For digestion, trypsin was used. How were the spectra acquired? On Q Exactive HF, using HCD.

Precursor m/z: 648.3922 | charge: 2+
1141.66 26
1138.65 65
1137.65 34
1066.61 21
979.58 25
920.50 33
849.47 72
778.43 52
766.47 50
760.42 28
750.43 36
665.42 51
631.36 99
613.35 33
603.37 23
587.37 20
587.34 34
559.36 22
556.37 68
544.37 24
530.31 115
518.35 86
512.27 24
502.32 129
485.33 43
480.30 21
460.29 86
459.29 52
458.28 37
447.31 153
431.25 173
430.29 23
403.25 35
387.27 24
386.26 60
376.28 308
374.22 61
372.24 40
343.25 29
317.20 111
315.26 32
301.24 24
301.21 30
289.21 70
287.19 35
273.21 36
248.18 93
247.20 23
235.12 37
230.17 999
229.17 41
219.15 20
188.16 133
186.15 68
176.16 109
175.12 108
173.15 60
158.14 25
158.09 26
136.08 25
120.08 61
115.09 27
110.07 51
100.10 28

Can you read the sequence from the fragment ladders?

From precursor m/z 648.3922 and charge 2+, the neutral mass comes to 1294.770 Da.

y series | from C-terminus | start H2O + H+ (19.018):
y1 376.28: +357.26 = K(+229.16)
y2 447.31: +71.03 = A
y3 518.35: +71.04 = A
y4 665.42: +147.07 = F
y5 766.47: +101.05 = T
y ion 979.58: +213.11 = a gap, perhaps G + R, or N + V
End of the y ladder to MH+: 316.20 = S with the terminal +229.16

b ladder from the N-terminus, baseline proton = 1.007:
b1 317.20: +316.19 = S with the terminal +229.16
b2 374.22: +57.02 = G
b3 431.25: +57.03 = G
b4 530.31: +99.06 = V
b5 631.36: +101.05 = T
b6 778.43: +147.07 = F
b7 849.47: +71.04 = A
b8 920.50: +71.03 = A
MH+ less water exceeds the last b ion by 357.27, corresponding to K(+229.16)

The peptide matched here is (+229.16)-SGGVTFAAK(+229.16); its mass is calculated as 1294.765 Da.

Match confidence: very high, 99%
Annotated peaks:
y1	376.28
y2	447.31
y3	518.35
y4	665.42
y5	766.47
y8	979.58
b1	317.20
b2	374.22
b3	431.25
b4	530.31
b5	631.36
b6	778.43
b7	849.47
b8	920.50
y2-NH3	430.29
b5-H2O	613.35
b6-H2O	760.42
a1	289.21
a3	403.25
a4	502.32
a5	603.37
a6	750.43
F immonium	120.08
tag ion	230.17